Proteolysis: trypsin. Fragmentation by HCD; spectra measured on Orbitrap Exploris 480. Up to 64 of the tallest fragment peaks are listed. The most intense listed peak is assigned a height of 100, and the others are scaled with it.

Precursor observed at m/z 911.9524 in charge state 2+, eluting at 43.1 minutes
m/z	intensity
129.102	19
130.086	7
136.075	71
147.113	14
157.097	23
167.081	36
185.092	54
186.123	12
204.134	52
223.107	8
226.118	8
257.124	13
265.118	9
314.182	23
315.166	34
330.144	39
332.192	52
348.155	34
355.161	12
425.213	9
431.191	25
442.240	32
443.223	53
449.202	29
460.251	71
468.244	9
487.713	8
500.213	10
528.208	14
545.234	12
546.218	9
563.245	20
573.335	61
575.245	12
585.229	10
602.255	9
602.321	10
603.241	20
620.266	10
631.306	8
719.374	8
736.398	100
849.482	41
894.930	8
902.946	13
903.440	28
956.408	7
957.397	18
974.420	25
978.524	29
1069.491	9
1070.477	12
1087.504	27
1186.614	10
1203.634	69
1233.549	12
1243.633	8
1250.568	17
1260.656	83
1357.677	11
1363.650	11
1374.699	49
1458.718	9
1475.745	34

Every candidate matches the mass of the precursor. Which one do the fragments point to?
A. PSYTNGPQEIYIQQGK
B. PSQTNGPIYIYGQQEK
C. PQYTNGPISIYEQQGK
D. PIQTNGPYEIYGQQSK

Best fit: A

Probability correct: 99%
Assignments: 129.102 y1-H2O, 130.086 y1-NH3, 136.075 imm Y, 147.113 y1, 157.097 a2, 167.081 b2-H2O, 185.092 b2, 186.123 y2-H2O, 204.134 y2, 226.118 internal PQ, 257.124 internal QQ, 265.118 internal YT, 314.182 y3-H2O, 315.166 y3-NH3, 330.144 b3-H2O, 332.192 y3, 348.155 b3, 355.161 internal PQE, 431.191 b4-H2O, 442.240 y4-H2O, 443.223 y4-NH3, 449.202 b4, 460.251 y4, 468.244 internal PQEI, 545.234 b5-H2O, 546.218 b5-NH3, 563.245 b5, 573.335 y5, 602.255 b6-H2O, 602.321 y10²⁺, 603.241 b6-NH3, 620.266 b6, 631.306 internal PQEIY, 719.374 y6-NH3, 736.398 y6, 849.482 y7, 902.946 precursor-H2O²⁺, 903.440 precursor-NH3²⁺, 956.408 b9-H2O, 957.397 b9-NH3, 974.420 b9, 978.524 y8, 1069.491 b10-H2O, 1070.477 b10-NH3, 1087.504 b10, 1186.614 y10-NH3, 1203.634 y10, 1233.549 b11-NH3, 1243.633 y11-NH3, 1250.568 b11, 1260.656 y11, 1357.677 y12-NH3, 1363.650 b12, 1374.699 y12, 1458.718 y13-NH3, 1475.745 y13